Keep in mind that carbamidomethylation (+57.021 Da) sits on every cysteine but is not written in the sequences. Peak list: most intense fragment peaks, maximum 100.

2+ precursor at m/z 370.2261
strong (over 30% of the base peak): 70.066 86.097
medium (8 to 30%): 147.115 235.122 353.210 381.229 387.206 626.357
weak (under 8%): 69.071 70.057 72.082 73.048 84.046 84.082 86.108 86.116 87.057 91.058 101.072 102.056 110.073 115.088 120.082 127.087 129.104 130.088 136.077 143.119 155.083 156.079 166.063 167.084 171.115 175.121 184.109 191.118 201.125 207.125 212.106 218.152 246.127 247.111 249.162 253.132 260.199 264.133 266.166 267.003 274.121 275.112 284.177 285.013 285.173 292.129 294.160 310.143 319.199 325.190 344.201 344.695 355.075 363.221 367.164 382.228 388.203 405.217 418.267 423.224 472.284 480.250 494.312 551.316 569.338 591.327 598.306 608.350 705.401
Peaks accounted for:
70.066,immonium P
84.082,immonium K-NH3
86.097,immonium L/I
127.087,internal GP-CO
129.104,y1-H2O+
130.088,y1-NH3+
143.119,a2+
147.115,y1+
155.083,internal GP
171.115,b2+
260.199,y2+
285.173,y5++
310.143,internal PPD
367.164,internal GPPD
472.284,y4+
480.250,b5+
551.316,y5-H2O+
569.338,y5+
608.350,y6-H2O+
626.357,y6+
Call: IGPPDIK
Reliability: good, 95%
Modified residues: none
Monoisotopic mass: 738.4276 Da
Precursor error: +13.6 ppm
Bond coverage: 5 of 6
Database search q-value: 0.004
Residues whose order the peaks leave open: P4-D5

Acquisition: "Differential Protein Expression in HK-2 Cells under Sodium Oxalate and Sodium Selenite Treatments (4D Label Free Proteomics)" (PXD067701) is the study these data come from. Species: Homo sapiens. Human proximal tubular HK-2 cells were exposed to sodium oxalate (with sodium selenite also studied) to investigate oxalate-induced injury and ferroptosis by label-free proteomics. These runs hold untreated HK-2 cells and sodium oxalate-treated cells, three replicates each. Proteins were subjected to digestion with trypsin. The fragmentation method was HCD, and the measurements were made on Q Exactive.